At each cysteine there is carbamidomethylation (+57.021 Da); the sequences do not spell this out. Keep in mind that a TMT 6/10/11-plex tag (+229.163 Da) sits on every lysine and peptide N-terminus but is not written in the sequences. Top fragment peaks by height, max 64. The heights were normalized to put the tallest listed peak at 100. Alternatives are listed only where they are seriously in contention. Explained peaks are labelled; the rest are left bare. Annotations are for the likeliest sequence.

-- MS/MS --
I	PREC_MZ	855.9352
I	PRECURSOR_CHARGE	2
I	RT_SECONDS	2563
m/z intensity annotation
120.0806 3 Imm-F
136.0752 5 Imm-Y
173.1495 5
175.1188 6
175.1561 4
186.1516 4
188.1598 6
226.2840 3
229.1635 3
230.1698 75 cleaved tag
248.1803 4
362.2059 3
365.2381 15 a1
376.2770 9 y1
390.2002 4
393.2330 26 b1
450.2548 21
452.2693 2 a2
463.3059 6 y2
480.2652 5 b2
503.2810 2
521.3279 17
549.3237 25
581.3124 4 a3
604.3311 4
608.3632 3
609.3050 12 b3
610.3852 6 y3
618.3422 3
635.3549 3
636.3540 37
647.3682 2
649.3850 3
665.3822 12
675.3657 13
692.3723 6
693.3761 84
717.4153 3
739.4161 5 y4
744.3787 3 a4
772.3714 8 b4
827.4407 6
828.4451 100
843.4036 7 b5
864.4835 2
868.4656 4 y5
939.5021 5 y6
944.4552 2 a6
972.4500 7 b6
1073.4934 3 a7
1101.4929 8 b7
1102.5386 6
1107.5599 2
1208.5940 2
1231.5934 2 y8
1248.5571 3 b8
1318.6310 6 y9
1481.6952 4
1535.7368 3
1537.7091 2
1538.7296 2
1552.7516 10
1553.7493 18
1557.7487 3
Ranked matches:
1) YSEYAEEFSK, probability 0.99
Modifications: only the fixed ones; Calculated monoisotopic mass: 1709.8554 Da; Error: +0.3 ppm; Explained intensity: 34%; Bond coverage: 9 of 9; Protein match: Phosphatidylinositol-3,5-bisphosphate 3-phosphatase MTMR6 (MTMR6, Q9Y217); Protein positions: 595-604; Precursor neutral mass: 1709.856 Da; Order not shown by the fragments: none

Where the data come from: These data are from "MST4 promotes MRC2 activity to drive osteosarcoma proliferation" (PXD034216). In terms of species, the sample is from Homo sapiens. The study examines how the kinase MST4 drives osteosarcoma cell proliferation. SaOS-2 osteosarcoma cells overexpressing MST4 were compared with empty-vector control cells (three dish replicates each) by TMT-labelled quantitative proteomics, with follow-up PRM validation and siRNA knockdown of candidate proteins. Conditions of this sample: strain: SaOS-2; material: osteosarcoma cells; tmt mix: MST4 overexpression and empty vector control, three replicates each. Cleaved with trypsin. Measured on Orbitrap Fusion (HCD).